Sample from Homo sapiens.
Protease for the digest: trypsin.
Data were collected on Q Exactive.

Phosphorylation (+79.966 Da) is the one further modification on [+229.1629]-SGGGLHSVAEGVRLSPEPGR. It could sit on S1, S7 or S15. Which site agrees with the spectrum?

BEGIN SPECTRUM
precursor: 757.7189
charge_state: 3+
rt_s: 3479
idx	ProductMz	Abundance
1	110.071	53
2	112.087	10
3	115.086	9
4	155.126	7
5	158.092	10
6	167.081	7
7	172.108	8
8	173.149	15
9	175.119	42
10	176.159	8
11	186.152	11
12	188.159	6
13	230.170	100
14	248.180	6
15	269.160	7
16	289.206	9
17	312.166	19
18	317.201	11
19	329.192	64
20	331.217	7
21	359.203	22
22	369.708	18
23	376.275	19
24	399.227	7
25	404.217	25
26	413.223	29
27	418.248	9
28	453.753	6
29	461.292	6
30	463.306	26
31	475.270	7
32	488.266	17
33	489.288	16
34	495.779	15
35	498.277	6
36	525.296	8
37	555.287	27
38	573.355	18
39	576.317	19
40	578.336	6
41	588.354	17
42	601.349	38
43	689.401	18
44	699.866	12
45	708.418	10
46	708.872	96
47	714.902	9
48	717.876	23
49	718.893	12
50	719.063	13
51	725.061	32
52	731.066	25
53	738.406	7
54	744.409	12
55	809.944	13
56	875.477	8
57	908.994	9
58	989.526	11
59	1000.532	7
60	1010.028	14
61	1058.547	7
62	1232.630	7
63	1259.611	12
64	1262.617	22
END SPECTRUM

Modification at S15 explains b7 2+ at 413.223, b9 2+ at 498.277 and b13 2+ at 718.893; modification at S7 does not. ion(s): b6 2+ at 369.708, b7 2+ at 413.223 and b5 at 601.349 | fits: S15 | does not fit: S1. So it is S15: [+229.1629]-SGGGLHSVAEGVRLS[+79.9663]PEPGR.

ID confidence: 0.99
Annotation: 175.12: y1 | 329.19: y3 | 555.29: y5 | 317.20: b1 | 488.27: b4 | 601.35: b5 | 738.41: b6 | 369.71: b6 2+ | 413.22: b7 2+ | 498.28: b9 2+ | 718.89: b13 2+ | 158.09: y1-NH3 | 312.17: y3-NH3 | 525.30: y10-H3PO4 2+ | 404.22: b7-H2O 2+ | 453.75: b8-H2O 2+ | 809.94: b15-H3PO4 2+ | 289.21: a1 | 573.36: a5 | 725.06: precursor-H3PO4 3+ | 110.07: imm. H | 112.09: imm. R-NH3 | 230.17: whole tag